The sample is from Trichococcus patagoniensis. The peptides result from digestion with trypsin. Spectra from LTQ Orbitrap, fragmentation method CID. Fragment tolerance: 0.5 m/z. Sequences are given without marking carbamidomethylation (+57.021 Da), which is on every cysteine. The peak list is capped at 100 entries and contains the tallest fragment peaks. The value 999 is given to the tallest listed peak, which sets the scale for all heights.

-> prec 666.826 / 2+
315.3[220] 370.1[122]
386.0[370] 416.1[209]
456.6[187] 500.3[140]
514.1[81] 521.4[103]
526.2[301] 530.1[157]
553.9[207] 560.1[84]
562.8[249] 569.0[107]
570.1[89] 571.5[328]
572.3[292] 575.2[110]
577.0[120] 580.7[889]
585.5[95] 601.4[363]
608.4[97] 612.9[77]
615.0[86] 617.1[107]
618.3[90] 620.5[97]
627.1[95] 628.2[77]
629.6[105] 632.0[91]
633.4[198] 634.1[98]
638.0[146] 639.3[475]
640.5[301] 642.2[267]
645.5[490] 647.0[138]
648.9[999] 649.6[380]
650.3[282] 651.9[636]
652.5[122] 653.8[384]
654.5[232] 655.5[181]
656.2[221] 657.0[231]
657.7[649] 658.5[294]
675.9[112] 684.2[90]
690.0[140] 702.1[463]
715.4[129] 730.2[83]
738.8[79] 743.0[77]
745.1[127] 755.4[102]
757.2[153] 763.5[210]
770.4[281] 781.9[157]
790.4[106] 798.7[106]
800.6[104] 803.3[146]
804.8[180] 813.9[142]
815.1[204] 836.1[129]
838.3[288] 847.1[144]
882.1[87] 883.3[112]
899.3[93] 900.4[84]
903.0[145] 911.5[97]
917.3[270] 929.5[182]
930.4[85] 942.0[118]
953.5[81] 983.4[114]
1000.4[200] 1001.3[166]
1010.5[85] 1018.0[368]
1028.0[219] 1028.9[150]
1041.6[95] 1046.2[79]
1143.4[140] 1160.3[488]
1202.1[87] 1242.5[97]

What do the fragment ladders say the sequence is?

Precursor (2+) at m/z 666.826: neutral mass 1331.637 Da.

Start at 19.018 (water plus a proton) and follow the y series from the C-terminus:
y? 386.0: +367.0 = a gap of unknown composition
y? 500.3: +114.3 = N
y? 601.4: +101.1 = T
y? 702.1: +100.7 = T
y? 803.3: +101.2 = T
y? 917.3: +114.0 = N
y? 1046.2: +128.9 = a gap consistent with E
y? 1160.3: +114.1 = N
From the last y ion up to MH+: 172.3 = a gap that could be A + T, or D + G

b series, read from the N-terminus, beginning at a proton (1.007):
b? 416.1: +415.1 = a gap of unknown composition
b? 530.1: +114.0 = N
b? 1018.0: +487.9 = a gap of unknown composition
(MH+ - H2O) less the final b ion: 296.6 = a gap that could be C(+57.02) + H

Across the two ladders, b 1018.0 to the complement of y 386.0: 70.3 = A

Together the steps give [172.3 Da]N[128.9 Da]NTTTNA[296.6 Da], with each open stretch written as its mass.

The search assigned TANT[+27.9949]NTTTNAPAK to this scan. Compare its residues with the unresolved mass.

- TA: calculated 172.085, observed 172.3
- T[+27.9949]: calculated 129.043, observed 128.9
- PAK: calculated 296.185, observed 296.6
Peptide mass: 1331.632 Da (calculated).

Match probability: 0.90
Assigned peaks: 386.0 is y4, 416.1 is b4, 500.3 is y5, 530.1 is b5, 580.7 is y11^2, 601.4 is y6, 612.9 is b6-18, 657.7 is prec-18^2, 702.1 is y7, 803.3 is y8, 917.3 is y9, 1018.0 is b10, 1046.2 is y10, 1160.3 is y11